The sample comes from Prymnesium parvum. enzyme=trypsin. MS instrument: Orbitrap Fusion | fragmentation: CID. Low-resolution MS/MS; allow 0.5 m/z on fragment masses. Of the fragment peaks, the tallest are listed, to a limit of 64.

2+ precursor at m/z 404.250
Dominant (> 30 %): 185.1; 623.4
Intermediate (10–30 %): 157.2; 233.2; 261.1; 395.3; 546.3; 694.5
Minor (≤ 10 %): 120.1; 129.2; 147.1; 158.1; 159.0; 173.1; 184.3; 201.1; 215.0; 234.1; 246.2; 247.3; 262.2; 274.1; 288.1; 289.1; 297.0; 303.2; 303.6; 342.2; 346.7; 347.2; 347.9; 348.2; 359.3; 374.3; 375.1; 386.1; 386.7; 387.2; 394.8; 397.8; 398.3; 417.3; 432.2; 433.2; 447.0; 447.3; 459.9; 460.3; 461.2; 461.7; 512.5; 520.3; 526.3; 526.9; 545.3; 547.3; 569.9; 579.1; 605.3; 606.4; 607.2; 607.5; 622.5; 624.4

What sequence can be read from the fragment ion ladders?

Taking the precursor at m/z 404.250 with its charge of 2+, we get a neutral mass of 806.485 Da.

Here is the y series, read from the C-terminus and starting from water plus a proton (19.018):
y2 246.2: +227.2 = perhaps A + R, or K/Q + V, or L/I + N (order unknown)
y3 347.2: +101.0 = T
y4 460.3: +113.1 = L/I
y5 623.4: +163.1 = Y
y6 694.5: +71.1 = A
Going from the last y ion to the whole peptide (MH+): 113.0 = L/I

Partial sequence: LAYLT<227.2>. Leu and Ile weigh the same, so both are written L.

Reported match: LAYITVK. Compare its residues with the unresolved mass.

VK weighs 227.163, for the gap of 227.2.
Whole peptide: calculated 806.490 Da, measured 806.485.

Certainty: confident, 99%
Peak identities: 157.2 -> a2, 185.1 -> b2, 246.2 -> y2, 347.2 -> y3, 395.3 -> precursor-H2O++, 460.3 -> y4, 461.2 -> y4 M+1, 606.4 -> y5-NH3, 623.4 -> y5, 624.4 -> y5 M+1, 694.5 -> y6